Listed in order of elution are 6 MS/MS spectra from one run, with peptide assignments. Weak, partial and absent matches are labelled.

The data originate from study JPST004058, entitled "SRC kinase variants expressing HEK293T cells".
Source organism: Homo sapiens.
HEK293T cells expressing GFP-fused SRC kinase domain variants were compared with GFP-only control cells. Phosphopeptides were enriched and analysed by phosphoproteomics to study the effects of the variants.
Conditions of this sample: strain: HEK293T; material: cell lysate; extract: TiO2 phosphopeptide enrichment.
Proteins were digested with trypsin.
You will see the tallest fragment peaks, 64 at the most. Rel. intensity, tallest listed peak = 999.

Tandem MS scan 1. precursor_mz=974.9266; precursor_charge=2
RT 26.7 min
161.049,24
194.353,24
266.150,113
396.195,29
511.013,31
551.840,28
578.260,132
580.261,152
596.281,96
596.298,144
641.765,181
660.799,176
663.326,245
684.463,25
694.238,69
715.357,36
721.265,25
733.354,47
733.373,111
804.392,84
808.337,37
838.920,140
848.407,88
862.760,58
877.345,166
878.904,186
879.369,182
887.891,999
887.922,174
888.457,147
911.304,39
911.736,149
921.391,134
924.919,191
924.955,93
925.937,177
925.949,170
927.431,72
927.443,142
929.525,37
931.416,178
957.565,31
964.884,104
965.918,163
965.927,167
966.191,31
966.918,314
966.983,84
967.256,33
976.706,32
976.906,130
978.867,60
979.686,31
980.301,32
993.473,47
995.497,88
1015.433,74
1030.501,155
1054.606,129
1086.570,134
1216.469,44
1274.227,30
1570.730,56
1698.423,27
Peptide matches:
- SSPPASS[Phospho]PQPEAPTSSWR 60%
- SSPPAS[Phospho]SPQPEAPTSSWR 25%
Protein match: Isoform GRK6B of G protein-coupled receptor kinase 6 (GRK6, P43250-2); Taxon: Homo sapiens
Peak labels (best match):
161.049,24 (unassigned)
194.353,24 (unassigned)
266.150,113 (int PPA)
396.195,29 (unassigned)
511.013,31 (unassigned)
551.840,28 (unassigned)
578.260,132 (unassigned)
580.261,152 (unassigned)
596.281,96 (unassigned)
596.298,144 (unassigned)
641.765,181 (unassigned)
660.799,176 (unassigned)
663.326,245 (unassigned)
684.463,25 (unassigned)
694.238,69 (b7)
715.357,36 (y6-H2O)
721.265,25 (unassigned)
733.354,47 (y6)
733.373,111 (unassigned)
804.392,84 (y7)
808.337,37 (unassigned)
838.920,140 (y16-H3PO4^2+)
848.407,88 (unassigned)
862.760,58 (unassigned)
877.345,166 (unassigned)
878.904,186 (y16-H2O^2+)
879.369,182 (y16-NH3^2+)
887.891,999 (y16^2+)
887.922,174 (unassigned)
888.457,147 (unassigned)
911.304,39 (unassigned)
911.736,149 (unassigned)
921.391,134 (unassigned)
924.919,191 (unassigned)
924.955,93 (unassigned)
925.937,177 (parent-H3PO4^2+)
925.949,170 (unassigned)
927.431,72 (unassigned)
927.443,142 (unassigned)
929.525,37 (unassigned)
931.416,178 (y17^2+)
957.565,31 (unassigned)
964.884,104 (unassigned)
965.918,163 (parent-H2O^2+)
965.927,167 (unassigned)
966.191,31 (unassigned)
966.918,314 (unassigned)
966.983,84 (unassigned)
967.256,33 (unassigned)
976.706,32 (unassigned)
976.906,130 (unassigned)
978.867,60 (unassigned)
979.686,31 (unassigned)
980.301,32 (unassigned)
993.473,47 (unassigned)
995.497,88 (unassigned)
1015.433,74 (unassigned)
1030.501,155 (y9)
1054.606,129 (unassigned)
1086.570,134 (unassigned)
1216.469,44 (b12)
1274.227,30 (unassigned)
1570.730,56 (unassigned)
1698.423,27 (unassigned)

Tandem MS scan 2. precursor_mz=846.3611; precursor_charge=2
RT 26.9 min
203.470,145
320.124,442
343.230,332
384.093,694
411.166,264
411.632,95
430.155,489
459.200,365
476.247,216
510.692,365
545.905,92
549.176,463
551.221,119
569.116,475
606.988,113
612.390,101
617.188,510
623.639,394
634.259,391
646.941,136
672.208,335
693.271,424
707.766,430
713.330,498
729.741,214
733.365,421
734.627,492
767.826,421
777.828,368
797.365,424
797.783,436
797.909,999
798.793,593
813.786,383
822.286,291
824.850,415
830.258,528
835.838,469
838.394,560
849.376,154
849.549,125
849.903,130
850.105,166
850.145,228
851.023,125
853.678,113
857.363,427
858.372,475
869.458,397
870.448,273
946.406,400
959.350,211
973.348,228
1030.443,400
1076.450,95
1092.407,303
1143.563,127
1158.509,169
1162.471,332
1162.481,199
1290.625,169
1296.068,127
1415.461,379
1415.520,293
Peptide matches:
- ASY[Phospho]FIC[Carbamidomethyl]HDQETIK 90%
Modifications: phosphorylation on Y3 and carbamidomethylation on C6; Protein match: Phosphopentomutase (PGM2, Q96G03); Taxon: Homo sapiens
Peak labels:
203.470,145 (unassigned)
320.124,442 (unassigned)
343.230,332 (y3-H2O)
384.093,694 (b3-H2O)
411.166,264 (unassigned)
411.632,95 (unassigned)
430.155,489 (unassigned)
459.200,365 (unassigned)
476.247,216 (unassigned)
510.692,365 (unassigned)
545.905,92 (unassigned)
549.176,463 (b4)
551.221,119 (unassigned)
569.116,475 (unassigned)
606.988,113 (unassigned)
612.390,101 (unassigned)
617.188,510 (unassigned)
623.639,394 (unassigned)
634.259,391 (unassigned)
646.941,136 (unassigned)
672.208,335 (unassigned)
693.271,424 (unassigned)
707.766,430 (b11-H2O^2+)
713.330,498 (unassigned)
729.741,214 (unassigned)
733.365,421 (y6)
734.627,492 (unassigned)
767.826,421 (unassigned)
777.828,368 (unassigned)
797.365,424 (parent-H3PO4^2+)
797.783,436 (unassigned)
797.909,999 (unassigned)
798.793,593 (unassigned)
813.786,383 (unassigned)
822.286,291 (b6)
824.850,415 (unassigned)
830.258,528 (unassigned)
835.838,469 (unassigned)
838.394,560 (unassigned)
849.376,154 (unassigned)
849.549,125 (unassigned)
849.903,130 (unassigned)
850.105,166 (unassigned)
850.145,228 (unassigned)
851.023,125 (unassigned)
853.678,113 (unassigned)
857.363,427 (unassigned)
858.372,475 (unassigned)
869.458,397 (unassigned)
870.448,273 (y7)
946.406,400 (unassigned)
959.350,211 (b7)
973.348,228 (unassigned)
1030.443,400 (y8)
1076.450,95 (unassigned)
1092.407,303 (unassigned)
1143.563,127 (y9)
1158.509,169 (unassigned)
1162.471,332 (unassigned)
1162.481,199 (unassigned)
1290.625,169 (y10)
1296.068,127 (unassigned)
1415.461,379 (unassigned)
1415.520,293 (b11-NH3)

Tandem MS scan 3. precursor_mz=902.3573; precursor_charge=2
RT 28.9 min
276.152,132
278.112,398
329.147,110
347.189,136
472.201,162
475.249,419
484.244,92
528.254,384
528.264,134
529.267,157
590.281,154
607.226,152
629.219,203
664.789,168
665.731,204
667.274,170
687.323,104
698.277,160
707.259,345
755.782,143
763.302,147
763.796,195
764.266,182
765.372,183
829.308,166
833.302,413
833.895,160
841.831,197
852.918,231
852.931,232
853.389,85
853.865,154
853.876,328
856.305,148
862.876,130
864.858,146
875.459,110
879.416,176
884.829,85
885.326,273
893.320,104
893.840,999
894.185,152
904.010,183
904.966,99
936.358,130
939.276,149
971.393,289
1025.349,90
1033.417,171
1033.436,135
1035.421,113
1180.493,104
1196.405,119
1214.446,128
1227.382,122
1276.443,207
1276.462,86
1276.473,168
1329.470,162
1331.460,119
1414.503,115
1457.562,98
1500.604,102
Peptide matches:
- NYLHY[Phospho]SLY[Phospho]DQAEK 99%
Modifications: phosphorylation on Y5 and phosphorylation on Y8; Protein match: 26S proteasome non-ATPase regulatory subunit 3 (PSMD3, O43242); Taxon: Homo sapiens
Peak labels:
276.152,132 (y2)
278.112,398 (b2)
329.147,110 (unassigned)
347.189,136 (y3)
472.201,162 (unassigned)
475.249,419 (y4)
484.244,92 (unassigned)
528.254,384 (b4)
528.264,134 (unassigned)
529.267,157 (unassigned)
590.281,154 (y5)
607.226,152 (unassigned)
629.219,203 (unassigned)
664.789,168 (unassigned)
665.731,204 (unassigned)
667.274,170 (unassigned)
687.323,104 (unassigned)
698.277,160 (unassigned)
707.259,345 (y10^2+)
755.782,143 (b11-H2O^2+)
763.302,147 (unassigned)
763.796,195 (y11^2+)
764.266,182 (unassigned)
765.372,183 (unassigned)
829.308,166 (b12^2+)
833.302,413 (y6)
833.895,160 (unassigned)
841.831,197 (unassigned)
852.918,231 (unassigned)
852.931,232 (unassigned)
853.389,85 (unassigned)
853.865,154 (unassigned)
853.876,328 (unassigned)
856.305,148 (unassigned)
862.876,130 (unassigned)
864.858,146 (unassigned)
875.459,110 (unassigned)
879.416,176 (unassigned)
884.829,85 (unassigned)
885.326,273 (unassigned)
893.320,104 (unassigned)
893.840,999 (parent-NH3^2+)
894.185,152 (unassigned)
904.010,183 (unassigned)
904.966,99 (unassigned)
936.358,130 (unassigned)
939.276,149 (unassigned)
971.393,289 (b7)
1025.349,90 (unassigned)
1033.417,171 (y8)
1033.436,135 (unassigned)
1035.421,113 (unassigned)
1180.493,104 (unassigned)
1196.405,119 (b8-H2O)
1214.446,128 (b8)
1227.382,122 (unassigned)
1276.443,207 (unassigned)
1276.462,86 (y9)
1276.473,168 (unassigned)
1329.470,162 (b9)
1331.460,119 (unassigned)
1414.503,115 (unassigned)
1457.562,98 (unassigned)
1500.604,102 (unassigned)

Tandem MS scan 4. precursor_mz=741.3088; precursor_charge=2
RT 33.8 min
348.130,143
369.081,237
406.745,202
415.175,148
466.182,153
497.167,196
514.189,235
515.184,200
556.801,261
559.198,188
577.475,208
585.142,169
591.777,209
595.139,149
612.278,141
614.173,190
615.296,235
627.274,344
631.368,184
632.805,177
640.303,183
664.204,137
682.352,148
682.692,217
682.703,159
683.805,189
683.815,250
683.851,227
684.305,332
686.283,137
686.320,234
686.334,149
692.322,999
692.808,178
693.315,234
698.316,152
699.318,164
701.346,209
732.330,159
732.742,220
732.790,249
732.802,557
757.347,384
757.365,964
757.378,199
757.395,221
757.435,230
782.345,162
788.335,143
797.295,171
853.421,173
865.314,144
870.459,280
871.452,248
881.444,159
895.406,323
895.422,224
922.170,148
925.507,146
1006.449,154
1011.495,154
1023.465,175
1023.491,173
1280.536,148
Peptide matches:
- SNS[Phospho]ENIASNYFR 75%
- S[Phospho]NSENIASNYFR 10%
Protein match: Kinesin-like protein KIF17 (KIF17, Q9P2E2); Taxon: Homo sapiens
Peak labels (best match):
348.130,143 (unassigned)
369.081,237 (b3)
406.745,202 (unassigned)
415.175,148 (unassigned)
466.182,153 (unassigned)
497.167,196 (unassigned)
514.189,235 (b5-H3PO4)
515.184,200 (unassigned)
556.801,261 (unassigned)
559.198,188 (unassigned)
577.475,208 (unassigned)
585.142,169 (unassigned)
591.777,209 (y10-H3PO4^2+)
595.139,149 (b5-NH3)
612.278,141 (unassigned)
614.173,190 (unassigned)
615.296,235 (unassigned)
627.274,344 (b6-H3PO4)
631.368,184 (unassigned)
632.805,177 (unassigned)
640.303,183 (unassigned)
664.204,137 (unassigned)
682.352,148 (unassigned)
682.692,217 (unassigned)
682.703,159 (unassigned)
683.805,189 (unassigned)
683.815,250 (unassigned)
683.851,227 (unassigned)
684.305,332 (unassigned)
686.283,137 (unassigned)
686.320,234 (y5)
686.334,149 (unassigned)
692.322,999 (parent-H3PO4^2+)
692.808,178 (unassigned)
693.315,234 (unassigned)
698.316,152 (b7-H3PO4)
699.318,164 (unassigned)
701.346,209 (unassigned)
732.330,159 (unassigned)
732.742,220 (unassigned)
732.790,249 (parent-NH3^2+)
732.802,557 (unassigned)
757.347,384 (unassigned)
757.365,964 (y6)
757.378,199 (unassigned)
757.395,221 (unassigned)
757.435,230 (unassigned)
782.345,162 (unassigned)
788.335,143 (unassigned)
797.295,171 (unassigned)
853.421,173 (y7-NH3)
865.314,144 (b8-H2O)
870.459,280 (unassigned)
871.452,248 (unassigned)
881.444,159 (unassigned)
895.406,323 (unassigned)
895.422,224 (unassigned)
922.170,148 (unassigned)
925.507,146 (unassigned)
1006.449,154 (unassigned)
1011.495,154 (unassigned)
1023.465,175 (unassigned)
1023.491,173 (unassigned)
1280.536,148 (y10)

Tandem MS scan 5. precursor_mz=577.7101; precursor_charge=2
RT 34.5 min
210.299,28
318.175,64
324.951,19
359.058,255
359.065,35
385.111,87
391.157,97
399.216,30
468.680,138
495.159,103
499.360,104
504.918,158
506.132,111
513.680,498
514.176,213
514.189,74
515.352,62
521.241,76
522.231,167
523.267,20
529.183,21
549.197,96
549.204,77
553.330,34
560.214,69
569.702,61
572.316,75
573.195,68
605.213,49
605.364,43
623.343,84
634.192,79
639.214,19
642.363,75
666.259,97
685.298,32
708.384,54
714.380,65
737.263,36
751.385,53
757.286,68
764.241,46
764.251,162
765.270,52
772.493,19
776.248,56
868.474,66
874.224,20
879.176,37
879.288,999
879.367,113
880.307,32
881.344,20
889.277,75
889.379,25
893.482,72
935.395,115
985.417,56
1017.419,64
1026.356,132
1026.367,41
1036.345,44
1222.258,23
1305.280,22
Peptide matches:
- GAFDY[Phospho]WC[Carbamidomethyl]R 99%
Modifications: phosphorylation on Y5 and carbamidomethylation on C7; Protein match: Polycomb protein SCMH1 (SCMH1, Q96GD3); Taxon: Homo sapiens
Peak labels:
210.299,28 (unassigned)
318.175,64 (unassigned)
324.951,19 (unassigned)
359.058,255 (unassigned)
359.065,35 (unassigned)
385.111,87 (unassigned)
391.157,97 (b4)
399.216,30 (unassigned)
468.680,138 (unassigned)
495.159,103 (unassigned)
499.360,104 (unassigned)
504.918,158 (unassigned)
506.132,111 (int FDY[Phospho])
513.680,498 (y6^2+)
514.176,213 (unassigned)
514.189,74 (unassigned)
515.352,62 (unassigned)
521.241,76 (unassigned)
522.231,167 (unassigned)
523.267,20 (unassigned)
529.183,21 (unassigned)
549.197,96 (y7^2+)
549.204,77 (unassigned)
553.330,34 (unassigned)
560.214,69 (unassigned)
569.702,61 (unassigned)
572.316,75 (unassigned)
573.195,68 (unassigned)
605.213,49 (unassigned)
605.364,43 (unassigned)
623.343,84 (unassigned)
634.192,79 (b5)
639.214,19 (unassigned)
642.363,75 (unassigned)
666.259,97 (unassigned)
685.298,32 (unassigned)
708.384,54 (unassigned)
714.380,65 (unassigned)
737.263,36 (unassigned)
751.385,53 (unassigned)
757.286,68 (unassigned)
764.241,46 (unassigned)
764.251,162 (y4)
765.270,52 (unassigned)
772.493,19 (unassigned)
776.248,56 (unassigned)
868.474,66 (unassigned)
874.224,20 (unassigned)
879.176,37 (unassigned)
879.288,999 (y5)
879.367,113 (unassigned)
880.307,32 (unassigned)
881.344,20 (unassigned)
889.277,75 (unassigned)
889.379,25 (unassigned)
893.482,72 (unassigned)
935.395,115 (unassigned)
985.417,56 (unassigned)
1017.419,64 (unassigned)
1026.356,132 (y6)
1026.367,41 (unassigned)
1036.345,44 (unassigned)
1222.258,23 (unassigned)
1305.280,22 (unassigned)

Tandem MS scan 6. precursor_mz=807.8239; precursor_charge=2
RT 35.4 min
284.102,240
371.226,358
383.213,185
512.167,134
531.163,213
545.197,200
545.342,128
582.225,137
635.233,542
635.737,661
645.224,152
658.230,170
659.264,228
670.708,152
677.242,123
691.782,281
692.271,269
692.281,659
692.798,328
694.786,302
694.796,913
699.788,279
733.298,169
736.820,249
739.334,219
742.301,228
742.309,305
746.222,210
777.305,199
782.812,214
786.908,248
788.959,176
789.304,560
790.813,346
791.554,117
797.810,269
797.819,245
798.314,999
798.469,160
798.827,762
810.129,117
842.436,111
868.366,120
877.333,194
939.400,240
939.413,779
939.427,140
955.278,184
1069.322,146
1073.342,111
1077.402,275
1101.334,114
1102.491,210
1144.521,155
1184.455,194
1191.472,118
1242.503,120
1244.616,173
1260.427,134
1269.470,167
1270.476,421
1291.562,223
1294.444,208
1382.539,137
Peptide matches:
- MTLSY[Phospho]AEY[Phospho]LAHR 95%
Modifications: phosphorylation on Y5 and phosphorylation on Y8; Protein match: Nuclear protein AMMECR1 (AMMECR1, Q9Y4X0); Taxon: Homo sapiens
Peak labels:
284.102,240 (unassigned)
371.226,358 (unassigned)
383.213,185 (y3)
512.167,134 (unassigned)
531.163,213 (unassigned)
545.197,200 (int TLSY[Phospho])
545.342,128 (unassigned)
582.225,137 (unassigned)
635.233,542 (y9^2+)
635.737,661 (y9^2+ iso1)
645.224,152 (unassigned)
658.230,170 (b5-H2O)
659.264,228 (unassigned)
670.708,152 (unassigned)
677.242,123 (unassigned)
691.782,281 (y10^2+)
692.271,269 (unassigned)
692.281,659 (unassigned)
692.798,328 (unassigned)
694.786,302 (unassigned)
694.796,913 (unassigned)
699.788,279 (unassigned)
733.298,169 (y11-H2O^2+)
736.820,249 (unassigned)
739.334,219 (y5)
742.301,228 (y11^2+)
742.309,305 (unassigned)
746.222,210 (unassigned)
777.305,199 (unassigned)
782.812,214 (unassigned)
786.908,248 (unassigned)
788.959,176 (unassigned)
789.304,560 (unassigned)
790.813,346 (unassigned)
791.554,117 (unassigned)
797.810,269 (unassigned)
797.819,245 (unassigned)
798.314,999 (unassigned)
798.469,160 (unassigned)
798.827,762 (parent-H2O^2+)
810.129,117 (unassigned)
842.436,111 (unassigned)
868.366,120 (y6)
877.333,194 (unassigned)
939.400,240 (unassigned)
939.413,779 (y7)
939.427,140 (unassigned)
955.278,184 (unassigned)
1069.322,146 (unassigned)
1073.342,111 (unassigned)
1077.402,275 (unassigned)
1101.334,114 (b8-H2O)
1102.491,210 (unassigned)
1144.521,155 (unassigned)
1184.455,194 (unassigned)
1191.472,118 (unassigned)
1242.503,120 (unassigned)
1244.616,173 (unassigned)
1260.427,134 (unassigned)
1269.470,167 (y9)
1270.476,421 (unassigned)
1291.562,223 (unassigned)
1294.444,208 (unassigned)
1382.539,137 (y10)